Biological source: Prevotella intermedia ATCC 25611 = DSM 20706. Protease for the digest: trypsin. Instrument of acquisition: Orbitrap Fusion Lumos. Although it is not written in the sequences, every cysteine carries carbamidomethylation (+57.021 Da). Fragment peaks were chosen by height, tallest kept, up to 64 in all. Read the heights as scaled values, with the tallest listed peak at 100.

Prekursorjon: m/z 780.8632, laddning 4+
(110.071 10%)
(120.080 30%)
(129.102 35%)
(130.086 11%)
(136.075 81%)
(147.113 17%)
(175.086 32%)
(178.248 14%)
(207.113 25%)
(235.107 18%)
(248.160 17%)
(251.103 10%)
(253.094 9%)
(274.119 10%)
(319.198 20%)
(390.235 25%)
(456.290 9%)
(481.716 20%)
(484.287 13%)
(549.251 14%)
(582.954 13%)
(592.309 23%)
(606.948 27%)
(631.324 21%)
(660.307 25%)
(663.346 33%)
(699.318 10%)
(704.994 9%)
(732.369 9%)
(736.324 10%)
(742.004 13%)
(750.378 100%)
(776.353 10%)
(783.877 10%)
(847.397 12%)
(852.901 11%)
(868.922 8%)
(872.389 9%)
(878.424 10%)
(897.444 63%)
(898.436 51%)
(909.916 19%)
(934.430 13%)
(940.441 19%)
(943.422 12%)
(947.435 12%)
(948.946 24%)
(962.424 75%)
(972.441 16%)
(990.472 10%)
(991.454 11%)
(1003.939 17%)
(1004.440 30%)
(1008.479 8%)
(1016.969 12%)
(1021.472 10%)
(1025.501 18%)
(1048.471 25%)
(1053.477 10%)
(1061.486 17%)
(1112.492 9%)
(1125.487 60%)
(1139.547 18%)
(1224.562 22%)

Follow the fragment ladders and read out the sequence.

The precursor is at m/z 780.8632, its charge is 4+, and its neutral mass is 3119.424 Da.

Here is the y series, read from the C-terminus and starting from water plus a proton (19.018):
y1 147.113: +128.095 = K
y2 248.160: +101.047 = T
y3 319.198: +71.038 = A
y4 390.235: +71.037 = A
y? 592.309: +202.074 = a gap, perhaps A + M, or D + S
y? 663.346: +71.037 = A
y? 750.378: +87.032 = S
y? 897.444: +147.066 = F
y? 1025.501: +128.057 = Q
y? 1139.547: +114.046 = N
The last y ion falls 1980.88 short of MH+, which corresponds to an unresolved gap

b ions in order from the N-terminus, measured from a proton (1.007):
b? 484.287: +483.280 = an unresolved gap
b? 631.324: +147.037 = M(+15.99)
b? 732.369: +101.045 = T
b? 847.397: +115.028 = D
b? 962.424: +115.027 = D
b? 1125.487: +163.063 = Y
b? 1224.562: +99.075 = V

From b 1224.562, y 1139.547 and the neutral mass: 757.33 = an unresolved gap

That gives <gap 483.280>M(ox)TDDYV<gap 757.33>NQFSA<gap 202.074>AATK; these steps do not settle the rest.

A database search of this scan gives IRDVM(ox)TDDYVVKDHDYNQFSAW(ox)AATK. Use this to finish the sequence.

IRDV accounts for the 483.280 gap (calc. 483.281).
VKDHDY accounts for the 757.33 gap (calc. 757.340).
W(ox) accounts for the 202.074 gap (calc. 202.074).
Total: 3119.429 Da calculated, 3119.424 Da from the precursor.

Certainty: strong, 90%
Peak assignments:
  147.11 y1
  248.16 y2
  319.20 y3
  390.24 y4
  592.31 y5
  663.35 y6
  750.38 y7
  897.44 y8
  1025.50 y9
  1139.55 y10
  948.95 y16(2+)
  484.29 b4
  631.32 b5
  732.37 b6
  847.40 b7
  962.42 b8
  481.72 b8(2+)
  1125.49 b9
  1224.56 b10
  783.88 b13(2+)
  909.92 b15(2+)
  606.95 b15(3+)
  991.45 b16(2+)
  1048.47 b17(2+)
  699.32 b17(3+)
  1112.49 b18(2+)
  742.00 b18(3+)
  129.10 y1-18
  130.09 y1-17
  1008.48 y9-17
  940.44 y16-17(2+)
  1061.49 b9-64
  456.29 a4
  934.43 a8
  207.11 internal FS-28
  235.11 internal FS
  253.09 internal DH
  274.12 internal AW(ox)
  110.07 immonium H
  120.08 immonium F
  136.08 immonium Y